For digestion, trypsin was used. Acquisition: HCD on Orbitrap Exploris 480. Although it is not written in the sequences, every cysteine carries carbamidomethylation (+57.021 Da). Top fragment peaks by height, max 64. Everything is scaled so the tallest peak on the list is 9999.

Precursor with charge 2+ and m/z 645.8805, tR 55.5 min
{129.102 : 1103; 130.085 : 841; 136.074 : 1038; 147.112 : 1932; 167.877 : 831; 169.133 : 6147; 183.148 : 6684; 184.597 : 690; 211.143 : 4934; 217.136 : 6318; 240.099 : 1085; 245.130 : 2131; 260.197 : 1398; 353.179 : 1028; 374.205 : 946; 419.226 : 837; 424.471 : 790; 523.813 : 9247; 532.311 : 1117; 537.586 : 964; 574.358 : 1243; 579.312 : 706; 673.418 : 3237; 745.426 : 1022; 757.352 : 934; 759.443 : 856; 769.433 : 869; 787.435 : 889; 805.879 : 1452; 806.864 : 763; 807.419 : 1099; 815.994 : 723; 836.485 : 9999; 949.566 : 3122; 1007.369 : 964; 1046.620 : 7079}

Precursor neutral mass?
Using (m/z − 1.00728) × 2, the mass is 1289.746 Da.

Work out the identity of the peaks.
- 129.102: y1-H2O
- 130.085: y1-NH3
- 136.074: Imm-Y
- 147.112: y1
- 183.148: int PL-CO
- 211.143: int PL
- 217.136: a2
- 245.130: b2
- 260.197: y2
- 374.205: int PLY
- 523.813: y9 2+
- 574.358: y5
- 673.418: y6
- 836.485: y7
- 949.566: y8
- 1046.620: y9

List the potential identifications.
LMPLYVNSILK
Confidence: 99%
Other candidates: none in contention

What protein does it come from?
Protein transport protein Sec24C (sec-24.1, Q19371), residues 932 to 942.

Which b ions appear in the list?
b2.

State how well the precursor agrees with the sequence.
Expected m/z 645.8781; deviation +3.7 ppm.